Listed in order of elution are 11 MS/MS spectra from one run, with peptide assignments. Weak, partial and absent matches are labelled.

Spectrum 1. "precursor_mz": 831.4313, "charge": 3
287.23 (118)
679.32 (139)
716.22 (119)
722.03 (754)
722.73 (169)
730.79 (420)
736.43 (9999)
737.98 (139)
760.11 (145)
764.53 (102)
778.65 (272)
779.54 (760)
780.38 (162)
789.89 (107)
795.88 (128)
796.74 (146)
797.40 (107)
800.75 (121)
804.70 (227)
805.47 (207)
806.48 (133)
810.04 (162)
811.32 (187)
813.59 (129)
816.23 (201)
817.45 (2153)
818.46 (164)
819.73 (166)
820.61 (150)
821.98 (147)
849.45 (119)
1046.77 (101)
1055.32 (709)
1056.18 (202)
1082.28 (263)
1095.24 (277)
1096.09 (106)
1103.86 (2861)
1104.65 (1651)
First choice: ASGAPPGGQQRQGPPQ(deam)KPPGPAGPTR
Assignment confidence: unlikely, 20%
Alternatives: ASGAPPGGQQ(deam)RQGPPQKPPGPAGPTR, unlikely, 15%; ASGAPPGGQ(deam)QRQGPPQKPPGPAGPTR, unlikely, 15%; ASGAPPGGQQRQ(deam)GPPQKPPGPAGPTR, unlikely, 10%; anything else, possible, 40%
Peak labels (first sequence): y21 2+ at 1055.32 | y22 2+ at 1103.86 | y22 3+ at 736.43

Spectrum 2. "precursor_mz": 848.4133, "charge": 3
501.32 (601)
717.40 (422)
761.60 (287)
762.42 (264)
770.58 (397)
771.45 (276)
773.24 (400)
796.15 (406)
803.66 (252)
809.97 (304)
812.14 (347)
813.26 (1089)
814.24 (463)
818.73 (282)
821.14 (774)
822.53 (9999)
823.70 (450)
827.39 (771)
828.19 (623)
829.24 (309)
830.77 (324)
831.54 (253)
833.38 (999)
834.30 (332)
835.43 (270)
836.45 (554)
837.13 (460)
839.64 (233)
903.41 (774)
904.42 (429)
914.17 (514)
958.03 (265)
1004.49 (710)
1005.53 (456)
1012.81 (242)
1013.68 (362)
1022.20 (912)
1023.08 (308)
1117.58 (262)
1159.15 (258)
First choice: (cam)-IISAHGC(cam)KVDNSSLTGESEPQTR
Assignment confidence: unlikely, 20%
Alternatives: IISAH(cam)GC(cam)KVDNSSLTGESEPQTR, unlikely, 15%; anything else, likely, 65%
Peak labels (first sequence): y4 at 501.32 | y6 at 717.40 | y8 at 903.41 | y9 at 1004.49 | y10 at 1117.58 | b14 2+ at 770.58 | b19 2+ at 1022.20 | y8 isotope at 904.42

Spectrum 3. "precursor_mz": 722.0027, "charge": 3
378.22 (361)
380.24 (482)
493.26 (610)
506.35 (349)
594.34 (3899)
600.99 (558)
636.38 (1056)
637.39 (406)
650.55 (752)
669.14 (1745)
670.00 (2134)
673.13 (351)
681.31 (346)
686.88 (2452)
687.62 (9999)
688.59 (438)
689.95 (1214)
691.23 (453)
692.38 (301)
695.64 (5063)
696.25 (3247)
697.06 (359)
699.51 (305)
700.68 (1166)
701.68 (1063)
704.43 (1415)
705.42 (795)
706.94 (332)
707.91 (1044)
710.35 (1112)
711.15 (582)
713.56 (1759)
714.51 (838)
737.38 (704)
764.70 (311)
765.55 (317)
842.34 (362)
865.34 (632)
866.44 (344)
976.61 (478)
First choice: (carb)-KHGC(cam)AFLVDEVQTGGGC(cam)TGK
Assignment confidence: unlikely, 25%
Alternatives: anything else, likely, 75%
Peak labels: y7 at 636.38 | y8 at 737.38 | y9 at 865.34 | b10 2+ at 600.99 | b11 2+ at 650.55 | y7 isotope at 637.39 | y9 isotope at 866.44

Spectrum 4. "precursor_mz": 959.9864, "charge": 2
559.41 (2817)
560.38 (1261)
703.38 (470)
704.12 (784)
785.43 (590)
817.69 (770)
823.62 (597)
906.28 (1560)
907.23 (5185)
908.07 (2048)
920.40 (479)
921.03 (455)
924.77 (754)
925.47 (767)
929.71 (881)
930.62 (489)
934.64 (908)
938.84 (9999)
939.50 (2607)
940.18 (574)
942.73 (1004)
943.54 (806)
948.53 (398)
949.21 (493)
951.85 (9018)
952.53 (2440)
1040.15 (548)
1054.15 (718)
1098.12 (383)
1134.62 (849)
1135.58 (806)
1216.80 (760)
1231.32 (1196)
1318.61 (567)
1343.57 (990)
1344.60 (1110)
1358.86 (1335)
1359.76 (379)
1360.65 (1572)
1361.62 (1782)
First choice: (carb)-LEVERDNFAQDLGTLR
Assignment confidence: unlikely, 35%
Alternatives: anything else, likely, 65%
Peak labels: y5 at 559.41 | y10 at 1134.62 | y12 2+ at 703.38 | y14 2+ at 817.69 | b11 at 1360.65 | b11-NH3 at 1343.57 | precursor-NH3 2+ at 951.85 | y5 isotope at 560.38

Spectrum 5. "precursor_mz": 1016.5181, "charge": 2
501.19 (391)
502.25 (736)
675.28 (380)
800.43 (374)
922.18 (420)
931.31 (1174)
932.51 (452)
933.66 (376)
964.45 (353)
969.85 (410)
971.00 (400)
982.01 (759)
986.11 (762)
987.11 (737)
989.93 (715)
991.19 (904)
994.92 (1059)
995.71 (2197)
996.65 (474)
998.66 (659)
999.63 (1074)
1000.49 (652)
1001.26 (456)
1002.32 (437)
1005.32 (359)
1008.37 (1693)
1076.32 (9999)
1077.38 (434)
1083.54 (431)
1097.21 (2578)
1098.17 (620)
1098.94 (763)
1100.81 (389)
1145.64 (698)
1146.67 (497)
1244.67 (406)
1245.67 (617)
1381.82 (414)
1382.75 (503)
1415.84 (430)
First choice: (carb)-EANMEGIVTIMGLKPETR
Assignment confidence: unlikely, 35%
Alternatives: anything else, likely, 65%
Peak labels: y4 at 502.25 | y7 at 800.43 | y8 at 931.31 | y10 at 1145.64 | y11 at 1244.67 | b6 at 675.28 | b10-H2O at 1083.54 | precursor-NH3 2+ at 1008.37 | y8 isotope at 932.51 | y10 isotope at 1146.67

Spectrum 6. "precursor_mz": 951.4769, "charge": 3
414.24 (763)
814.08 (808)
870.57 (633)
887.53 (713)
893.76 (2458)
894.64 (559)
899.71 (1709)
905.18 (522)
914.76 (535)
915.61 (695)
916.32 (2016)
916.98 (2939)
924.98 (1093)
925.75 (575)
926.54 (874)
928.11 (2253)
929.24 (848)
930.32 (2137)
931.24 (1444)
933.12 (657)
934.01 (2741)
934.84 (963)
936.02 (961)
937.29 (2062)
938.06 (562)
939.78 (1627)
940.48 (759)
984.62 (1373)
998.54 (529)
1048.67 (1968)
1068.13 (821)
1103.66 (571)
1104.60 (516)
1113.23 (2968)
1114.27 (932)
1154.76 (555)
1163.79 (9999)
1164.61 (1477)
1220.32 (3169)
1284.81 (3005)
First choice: (carb)-IQEITEQLDITTSEYEKEKLNER
Assignment confidence: possible, 40%
Alternatives: anything else, possible, 60%
Peak labels: y7 at 916.32 | y14 2+ at 870.57 | y15 2+ at 928.11 | y16 2+ at 984.62 | y17 2+ at 1048.67 | y19 2+ at 1163.79 | y20 2+ at 1220.32 | y21 2+ at 1284.81 | b3 at 414.24 | b8 at 998.54 | y18 2+ or b9 at 1113.23

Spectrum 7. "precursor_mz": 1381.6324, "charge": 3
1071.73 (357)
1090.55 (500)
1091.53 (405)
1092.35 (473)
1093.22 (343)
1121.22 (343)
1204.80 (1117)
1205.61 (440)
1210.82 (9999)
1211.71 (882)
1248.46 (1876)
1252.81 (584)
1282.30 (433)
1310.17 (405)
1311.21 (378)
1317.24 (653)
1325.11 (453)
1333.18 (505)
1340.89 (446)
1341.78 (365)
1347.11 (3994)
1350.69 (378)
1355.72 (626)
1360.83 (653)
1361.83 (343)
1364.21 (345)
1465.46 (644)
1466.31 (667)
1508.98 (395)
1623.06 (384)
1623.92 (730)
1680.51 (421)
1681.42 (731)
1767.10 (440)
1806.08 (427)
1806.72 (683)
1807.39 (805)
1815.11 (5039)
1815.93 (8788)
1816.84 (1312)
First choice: LTWIPGDDNNSPITDYVVQFEEDQ(deam)FQPGVWHDHSR
Assignment confidence: unlikely, 25%
Alternatives: LTWIPGDDNNSPITDYVVQFEEDQFQ(deam)PGVWHDHSR, unlikely, 25%; LTWIPGDDNNSPITDYVVQ(deam)FEEDQFQPGVWHDHSR, unlikely, 15%; LTWIPGDDNN(deam)SPITDYVVQFEEDQFQPGVWHDHSR, unlikely, 5%; anything else, unlikely, 30%
Peak labels (first sequence): y9 at 1090.55 | y20 2+ at 1252.81 | y22 2+ at 1360.83 | y31 3+ at 1210.82 | y32 3+ at 1248.46 | b23 2+ at 1325.11 | y31-H2O 3+ at 1204.80 | y31 2+ or b31 2+ at 1815.11 | y9 isotope at 1091.53

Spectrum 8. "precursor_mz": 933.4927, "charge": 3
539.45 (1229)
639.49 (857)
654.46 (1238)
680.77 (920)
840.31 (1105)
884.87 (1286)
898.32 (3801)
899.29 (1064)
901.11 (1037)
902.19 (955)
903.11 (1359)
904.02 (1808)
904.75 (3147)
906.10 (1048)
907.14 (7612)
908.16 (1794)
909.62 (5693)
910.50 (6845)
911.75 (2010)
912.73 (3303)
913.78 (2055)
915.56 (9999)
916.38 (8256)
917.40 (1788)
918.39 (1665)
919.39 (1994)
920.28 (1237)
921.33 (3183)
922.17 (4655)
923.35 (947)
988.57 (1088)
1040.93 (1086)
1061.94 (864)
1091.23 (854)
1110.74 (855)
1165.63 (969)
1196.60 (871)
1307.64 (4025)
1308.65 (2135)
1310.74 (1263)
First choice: (carb)-AAAPDRTNPLNITLPFSFIDYYKK
Assignment confidence: unlikely, 35%
Alternatives: anything else, likely, 65%
Peak labels: y10 at 1307.64 | y10 2+ at 654.46 | y19 2+ at 1165.63 | b8 at 840.31 | b12 2+ at 639.49 | b9-H2O at 919.39 | b17-H2O 2+ at 903.11 | b9-H2O isotope at 920.28 | y10 isotope at 1308.65

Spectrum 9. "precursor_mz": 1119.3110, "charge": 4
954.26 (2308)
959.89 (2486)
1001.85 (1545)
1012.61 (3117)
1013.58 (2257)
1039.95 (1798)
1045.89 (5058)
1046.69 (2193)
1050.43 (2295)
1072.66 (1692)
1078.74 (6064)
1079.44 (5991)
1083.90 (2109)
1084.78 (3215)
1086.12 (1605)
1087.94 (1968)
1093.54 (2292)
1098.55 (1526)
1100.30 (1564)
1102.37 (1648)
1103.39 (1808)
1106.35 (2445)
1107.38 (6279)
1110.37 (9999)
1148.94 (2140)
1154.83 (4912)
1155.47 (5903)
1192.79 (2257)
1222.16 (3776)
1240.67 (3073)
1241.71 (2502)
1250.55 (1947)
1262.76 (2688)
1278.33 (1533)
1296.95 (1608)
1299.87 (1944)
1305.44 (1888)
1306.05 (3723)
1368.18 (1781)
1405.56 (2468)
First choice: ELSHHEFFMPGLVDTHIHAPQYAFAGSNVDLPLLEWLNK picked at isotope +1
Assignment confidence: likely, 70%
Alternatives: anything else, unlikely, 30%
Peak labels: y8 at 1012.61 | y10 at 1240.67 | b28 3+ at 1045.89 | b29 3+ at 1078.74 | b31 3+ at 1154.83 | y8 isotope at 1013.58 | y10 isotope at 1241.71

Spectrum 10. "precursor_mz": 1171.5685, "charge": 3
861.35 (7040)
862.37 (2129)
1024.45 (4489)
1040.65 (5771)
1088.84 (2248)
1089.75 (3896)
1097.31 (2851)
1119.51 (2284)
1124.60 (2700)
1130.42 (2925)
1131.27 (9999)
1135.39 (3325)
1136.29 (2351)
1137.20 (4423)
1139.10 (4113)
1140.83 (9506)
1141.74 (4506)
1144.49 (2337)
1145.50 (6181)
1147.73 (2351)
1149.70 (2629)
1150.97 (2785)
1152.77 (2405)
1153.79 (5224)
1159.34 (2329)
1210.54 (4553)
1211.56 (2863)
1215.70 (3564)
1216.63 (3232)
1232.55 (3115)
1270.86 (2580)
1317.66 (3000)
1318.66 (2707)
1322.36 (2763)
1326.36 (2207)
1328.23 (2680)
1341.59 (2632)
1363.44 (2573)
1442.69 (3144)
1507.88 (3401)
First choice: AIANEC(cam)QAN(deam)FISIKGPELLTM(ox)WFGESEANVR
Assignment confidence: unlikely, 20%
Alternatives: AIANEC(cam)QANFISIKGPELLTM(ox)WFGESEANVR picked at isotope +1, unlikely, 20%; AIANEC(cam)QAN(deam)FISIKGPELLTMW(ox)FGESEANVR, unlikely, 10%; anything else, possible, 50%
Peak labels (first sequence): y8 at 861.35 | y11 at 1341.59 | y12 at 1442.69 | y18 2+ at 1040.65 | y19 2+ at 1097.31 | y20 2+ at 1140.83 | y22 2+ at 1270.86 | y23 2+ at 1328.23 | y26 2+ at 1507.88 | b21-H2O 2+ at 1150.97 | y8 isotope at 862.37

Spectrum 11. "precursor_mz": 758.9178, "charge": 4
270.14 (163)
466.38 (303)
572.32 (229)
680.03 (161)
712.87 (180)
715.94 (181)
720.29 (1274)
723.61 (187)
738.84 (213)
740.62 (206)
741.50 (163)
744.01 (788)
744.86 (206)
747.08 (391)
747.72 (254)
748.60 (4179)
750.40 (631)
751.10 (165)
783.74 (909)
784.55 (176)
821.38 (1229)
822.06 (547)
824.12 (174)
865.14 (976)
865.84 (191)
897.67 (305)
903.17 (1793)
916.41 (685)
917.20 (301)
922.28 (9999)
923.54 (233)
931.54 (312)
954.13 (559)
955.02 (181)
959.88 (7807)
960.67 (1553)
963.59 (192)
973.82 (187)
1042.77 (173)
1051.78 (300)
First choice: (carb)-LLGNMIVIVLGHHLGKDFTPAAQAAFQK
Assignment confidence: unlikely, 30%
Alternatives: anything else, likely, 70%
Peak labels: y9 at 931.54 | y9 2+ at 466.38 | y14 2+ at 740.62 | y22 3+ at 783.74 | y23 3+ at 821.38 | y25 3+ at 903.17 | y26 3+ at 922.28 | y27 3+ at 959.88 | b5 at 572.32 | b8 at 897.67 | b19 2+ at 1051.78

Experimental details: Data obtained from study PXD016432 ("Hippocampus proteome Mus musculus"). Biological source: Mus musculus. Peptides were generated by digestion with trypsin. For these measurements the instrument was Orbitrap Fusion ETD and fragmentation was done by CID. Fragment masses are of low resolution, good to about 0.5 m/z.